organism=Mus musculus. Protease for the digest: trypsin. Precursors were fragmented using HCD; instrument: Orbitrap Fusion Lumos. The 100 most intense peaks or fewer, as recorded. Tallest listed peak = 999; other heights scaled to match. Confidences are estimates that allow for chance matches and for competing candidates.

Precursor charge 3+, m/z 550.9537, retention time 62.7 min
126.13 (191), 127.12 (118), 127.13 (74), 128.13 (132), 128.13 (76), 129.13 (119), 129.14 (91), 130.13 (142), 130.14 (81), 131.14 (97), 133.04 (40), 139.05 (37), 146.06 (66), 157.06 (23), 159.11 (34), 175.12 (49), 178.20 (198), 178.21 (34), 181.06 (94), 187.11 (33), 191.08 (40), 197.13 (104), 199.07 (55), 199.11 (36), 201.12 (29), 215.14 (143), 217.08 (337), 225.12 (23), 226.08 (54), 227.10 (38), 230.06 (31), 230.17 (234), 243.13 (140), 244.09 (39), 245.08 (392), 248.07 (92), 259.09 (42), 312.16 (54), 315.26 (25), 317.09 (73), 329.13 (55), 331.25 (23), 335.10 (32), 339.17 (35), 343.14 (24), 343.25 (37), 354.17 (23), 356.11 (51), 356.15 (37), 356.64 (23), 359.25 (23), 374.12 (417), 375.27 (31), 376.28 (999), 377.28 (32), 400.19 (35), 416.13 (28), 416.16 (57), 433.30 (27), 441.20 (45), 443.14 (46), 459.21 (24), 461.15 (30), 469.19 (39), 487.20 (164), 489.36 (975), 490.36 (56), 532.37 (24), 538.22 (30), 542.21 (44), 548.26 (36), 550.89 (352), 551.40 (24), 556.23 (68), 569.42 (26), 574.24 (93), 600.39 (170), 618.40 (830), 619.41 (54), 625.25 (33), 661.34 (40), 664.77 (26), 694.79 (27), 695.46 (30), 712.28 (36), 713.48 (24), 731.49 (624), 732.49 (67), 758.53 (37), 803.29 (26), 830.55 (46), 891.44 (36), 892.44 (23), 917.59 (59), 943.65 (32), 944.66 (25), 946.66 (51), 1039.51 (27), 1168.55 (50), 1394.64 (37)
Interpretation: DEELSC[Carbamidomethyl]SVLELK[TMT6plex]
ID confidence: confident
Mods: carbamidomethylation on C6 and a TMT 6/10/11-plex tag on K12 | Theoretical neutral mass: 1649.8385 Da | Precursor mass error: +0.5 ppm | Backbone bonds with an ion: 10 of 11 | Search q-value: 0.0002 | Residues the ladder does not order: D1-E2
Annotated peaks: 126.13 = reporter ion | 127.12 = reporter ion | 127.13 = reporter ion | 128.13 = reporter ion | 128.13 = reporter ion | 129.13 = reporter ion | 129.14 = reporter ion | 130.13 = reporter ion | 130.14 = reporter ion | 131.14 = reporter ion | 133.04 = C(cam) immonium | 159.11 = int(SV-CO) | 187.11 = int(SV) | 201.12 = int(LS) | 215.14 = int(EL-CO) | 217.08 = a2 | 225.12 = int(EL-H2O) | 230.06 = int(SC[Carbamidomethyl]-H2O) | 230.17 = tag ion | 243.13 = int(EL) | 245.08 = b2 | 248.07 = int(SC[Carbamidomethyl]) | 259.09 = int(EE) | 317.09 = int(SC[Carbamidomethyl]S-H2O) | 335.10 = int(SC[Carbamidomethyl]S) | 356.11 = b3-H2O | 359.25 = y1-NH3 | 374.12 = b3 | 376.28 = y1 | 377.28 = y1+i | 459.21 = a4 | 469.19 = b4-H2O | 487.20 = b4 | 489.36 = y2 | 490.36 = y2+i | 556.23 = b5-H2O | 574.24 = b5 | 600.39 = y3-H2O | 618.40 = y3 | 619.41 = y3+i | 713.48 = y4-H2O | 731.49 = y4 | 732.49 = y4+i | 803.29 = b7-H2O | 830.55 = y5 | 917.59 = y6